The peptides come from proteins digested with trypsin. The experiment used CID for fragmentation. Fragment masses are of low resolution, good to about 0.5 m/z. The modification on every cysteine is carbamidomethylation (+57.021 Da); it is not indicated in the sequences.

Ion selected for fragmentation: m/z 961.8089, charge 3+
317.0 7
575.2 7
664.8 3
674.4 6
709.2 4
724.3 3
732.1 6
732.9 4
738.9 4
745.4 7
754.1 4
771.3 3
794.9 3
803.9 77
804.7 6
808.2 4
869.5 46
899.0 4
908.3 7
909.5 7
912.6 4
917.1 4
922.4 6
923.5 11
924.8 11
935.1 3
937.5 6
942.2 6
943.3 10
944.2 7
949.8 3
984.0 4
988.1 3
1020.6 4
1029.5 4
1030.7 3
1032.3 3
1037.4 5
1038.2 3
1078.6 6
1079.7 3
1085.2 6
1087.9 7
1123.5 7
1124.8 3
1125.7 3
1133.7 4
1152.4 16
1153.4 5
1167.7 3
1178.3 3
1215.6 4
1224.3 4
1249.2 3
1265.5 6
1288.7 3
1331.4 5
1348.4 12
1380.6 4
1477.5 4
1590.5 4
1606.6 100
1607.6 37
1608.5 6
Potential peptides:
- GMQVHIQQIGPGMVQQIQTVCIECK as its M+1 isotope (0.80)
- [Acetyl]-M[Oxidation]QVHIQQIGPGMVQQIQTVCIECK (0.10)
- something else (0.10)
The evidence is split between these peptides.
Precursor neutral mass: 2882.405 Da (M+1 peak)
Annotation for the first candidate: 317.0 -> b3, 709.2 -> y5, 738.9 -> b14^2, 808.2 -> y6, 909.5 -> y7, 922.4 -> b8, 923.5 -> b17^2, 924.8 -> y16^2, 1037.4 -> y8, 1167.7 -> b21^2, 1224.3 -> b22^2, 1288.7 -> b23^2